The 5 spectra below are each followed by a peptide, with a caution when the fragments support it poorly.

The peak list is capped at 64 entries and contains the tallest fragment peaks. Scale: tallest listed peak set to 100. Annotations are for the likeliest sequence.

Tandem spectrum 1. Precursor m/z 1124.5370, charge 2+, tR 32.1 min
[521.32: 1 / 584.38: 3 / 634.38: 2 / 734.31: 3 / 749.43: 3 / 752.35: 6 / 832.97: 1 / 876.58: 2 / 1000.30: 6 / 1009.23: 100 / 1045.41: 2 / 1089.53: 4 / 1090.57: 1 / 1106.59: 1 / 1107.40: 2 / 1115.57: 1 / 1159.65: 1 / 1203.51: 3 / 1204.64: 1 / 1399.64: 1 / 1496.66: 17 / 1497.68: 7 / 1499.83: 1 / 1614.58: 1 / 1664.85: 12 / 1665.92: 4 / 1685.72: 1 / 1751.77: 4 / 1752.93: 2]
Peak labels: 1009.23 is y23++, 1496.66 is y17, 1664.85 is y19, 1497.68 is y17 13C, 1000.30 is y23-H2O++, 752.35 is b8, 1089.53 is y13, 1665.92 is y19 13C, 1751.77 is y20, 1203.51 is y14, 584.38 is b6, 749.43 is y9, 734.31 is b8-H2O, 1045.41 is b11, 1752.93 is y20 13C, 634.38 is y8, 1499.83 is b16, 1159.65 is b12, 1204.64 is y14 13C, 1090.57 is y13 13C, 1685.72 is b18
Call: C[Carbamidomethyl]APPASPAPPVNPATADAAGSGSGK, 90%

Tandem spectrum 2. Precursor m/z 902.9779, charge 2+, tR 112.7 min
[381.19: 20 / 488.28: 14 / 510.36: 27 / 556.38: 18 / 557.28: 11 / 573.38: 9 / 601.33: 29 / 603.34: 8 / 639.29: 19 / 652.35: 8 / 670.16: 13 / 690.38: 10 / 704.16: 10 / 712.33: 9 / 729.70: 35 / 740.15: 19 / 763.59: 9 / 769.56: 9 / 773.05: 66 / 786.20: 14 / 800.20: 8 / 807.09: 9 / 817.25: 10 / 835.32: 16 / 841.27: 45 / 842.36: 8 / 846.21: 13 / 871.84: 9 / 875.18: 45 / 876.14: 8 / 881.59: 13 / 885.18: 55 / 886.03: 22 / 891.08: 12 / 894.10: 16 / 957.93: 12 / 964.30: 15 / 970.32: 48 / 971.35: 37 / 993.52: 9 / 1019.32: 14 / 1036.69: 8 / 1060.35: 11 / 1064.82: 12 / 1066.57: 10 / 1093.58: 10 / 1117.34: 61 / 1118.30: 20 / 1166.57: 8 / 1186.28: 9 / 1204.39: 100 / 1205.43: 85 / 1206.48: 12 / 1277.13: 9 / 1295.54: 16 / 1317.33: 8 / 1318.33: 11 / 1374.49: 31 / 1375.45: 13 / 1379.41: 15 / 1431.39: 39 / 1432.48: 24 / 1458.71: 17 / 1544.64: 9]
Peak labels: 1204.39 is y11, 1205.43 is y11 13C, 1117.34 is y10, 970.32 is y9, 971.35 is y9 13C, 601.33 is b5, 894.10 is p-H2O++, 835.32 is b7, 1019.32 is b9, 786.20 is y7, 670.16 is b6-H2O or y6-NH3, 817.25 is b7-H2O, 1317.33 is y12
Call: RAMELSFALVNGNNIR, 90%

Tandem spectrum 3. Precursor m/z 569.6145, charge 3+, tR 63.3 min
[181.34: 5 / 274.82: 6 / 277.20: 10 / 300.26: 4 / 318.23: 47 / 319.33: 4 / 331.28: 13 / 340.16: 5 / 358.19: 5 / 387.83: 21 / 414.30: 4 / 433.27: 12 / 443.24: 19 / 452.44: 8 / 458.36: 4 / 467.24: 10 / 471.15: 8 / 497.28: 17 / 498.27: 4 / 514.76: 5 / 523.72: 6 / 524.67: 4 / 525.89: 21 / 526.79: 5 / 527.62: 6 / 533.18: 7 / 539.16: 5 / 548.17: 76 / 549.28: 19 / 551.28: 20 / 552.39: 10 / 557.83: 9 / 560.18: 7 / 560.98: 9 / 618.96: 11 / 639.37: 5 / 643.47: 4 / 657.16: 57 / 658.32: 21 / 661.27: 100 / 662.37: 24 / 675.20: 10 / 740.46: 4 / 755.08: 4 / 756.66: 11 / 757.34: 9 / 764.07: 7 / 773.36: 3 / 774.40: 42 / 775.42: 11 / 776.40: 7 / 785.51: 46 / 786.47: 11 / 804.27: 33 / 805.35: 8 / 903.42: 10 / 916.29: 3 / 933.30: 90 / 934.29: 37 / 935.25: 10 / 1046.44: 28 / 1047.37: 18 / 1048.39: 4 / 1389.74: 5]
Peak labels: 661.27 is y5 or b6, 548.17 is y4, 318.23 is a3, 1046.44 is y8 or b9, 549.28 is y4 13C, 331.28 is b6++ or y5++, 274.82 is y4++
Call: C[Carbamidomethyl]KGTDVQAWIRGC[Carbamidomethyl]R, 35%

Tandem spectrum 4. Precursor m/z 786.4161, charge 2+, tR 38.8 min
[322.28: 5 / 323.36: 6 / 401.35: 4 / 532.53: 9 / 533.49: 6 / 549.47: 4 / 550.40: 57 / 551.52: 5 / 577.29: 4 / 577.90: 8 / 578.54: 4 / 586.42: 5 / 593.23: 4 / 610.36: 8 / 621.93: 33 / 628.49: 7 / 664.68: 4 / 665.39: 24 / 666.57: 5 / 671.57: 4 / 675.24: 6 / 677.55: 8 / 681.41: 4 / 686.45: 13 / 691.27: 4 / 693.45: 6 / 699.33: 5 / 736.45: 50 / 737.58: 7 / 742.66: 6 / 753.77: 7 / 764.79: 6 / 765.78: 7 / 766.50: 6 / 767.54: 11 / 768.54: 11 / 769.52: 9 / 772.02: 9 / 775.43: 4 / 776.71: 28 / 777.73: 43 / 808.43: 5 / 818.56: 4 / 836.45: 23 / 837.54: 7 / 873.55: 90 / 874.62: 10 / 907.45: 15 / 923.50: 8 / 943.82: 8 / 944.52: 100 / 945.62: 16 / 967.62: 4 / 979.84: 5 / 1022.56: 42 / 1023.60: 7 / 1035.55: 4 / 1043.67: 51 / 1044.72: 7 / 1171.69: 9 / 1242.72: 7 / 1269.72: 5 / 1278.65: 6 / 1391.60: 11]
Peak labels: 873.55 is b8-H2O, 550.40 is y4, 777.73 is p-H2O++, 1022.56 is b9, 621.93 is y10++, 686.45 is y11++, 768.54 is y6, 874.62 is b8-H2O 13C, 532.53 is y4-H2O, 1242.72 is y10, 1023.60 is b9 13C, 1278.65 is b11, 551.52 is y4 13C, 577.29 is a5, 967.62 is y8, 681.41 is y5
Call: ISEQFKASMKQFK, 98%

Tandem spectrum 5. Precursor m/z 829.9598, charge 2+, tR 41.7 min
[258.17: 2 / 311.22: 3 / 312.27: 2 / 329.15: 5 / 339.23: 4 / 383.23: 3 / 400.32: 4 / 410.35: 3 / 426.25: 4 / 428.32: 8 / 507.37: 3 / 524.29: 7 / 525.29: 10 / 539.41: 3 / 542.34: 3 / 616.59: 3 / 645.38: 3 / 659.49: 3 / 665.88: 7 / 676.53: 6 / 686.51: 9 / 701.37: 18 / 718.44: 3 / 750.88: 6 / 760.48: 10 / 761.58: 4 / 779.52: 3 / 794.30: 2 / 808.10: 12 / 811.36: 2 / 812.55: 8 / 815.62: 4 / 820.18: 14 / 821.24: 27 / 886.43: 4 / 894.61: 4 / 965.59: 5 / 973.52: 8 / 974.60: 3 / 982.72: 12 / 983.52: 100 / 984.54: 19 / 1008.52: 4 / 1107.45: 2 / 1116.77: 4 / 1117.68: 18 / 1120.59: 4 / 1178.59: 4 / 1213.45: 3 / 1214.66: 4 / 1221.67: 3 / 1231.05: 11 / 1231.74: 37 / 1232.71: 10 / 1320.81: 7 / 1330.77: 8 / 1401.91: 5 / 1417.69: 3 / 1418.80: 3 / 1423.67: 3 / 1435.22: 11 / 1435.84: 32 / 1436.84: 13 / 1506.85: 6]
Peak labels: nothing assigned
Call: unidentified

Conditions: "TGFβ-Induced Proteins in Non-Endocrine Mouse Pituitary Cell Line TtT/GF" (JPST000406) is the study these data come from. The sample analysed here came from Mus musculus. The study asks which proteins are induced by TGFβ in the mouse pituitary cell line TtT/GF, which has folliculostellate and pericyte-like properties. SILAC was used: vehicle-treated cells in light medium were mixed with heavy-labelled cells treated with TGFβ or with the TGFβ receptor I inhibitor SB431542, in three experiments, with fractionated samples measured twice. Cleaved with trypsin. Instrument = LTQ Orbitrap. Fragment masses are of low resolution, good to about 0.5 m/z.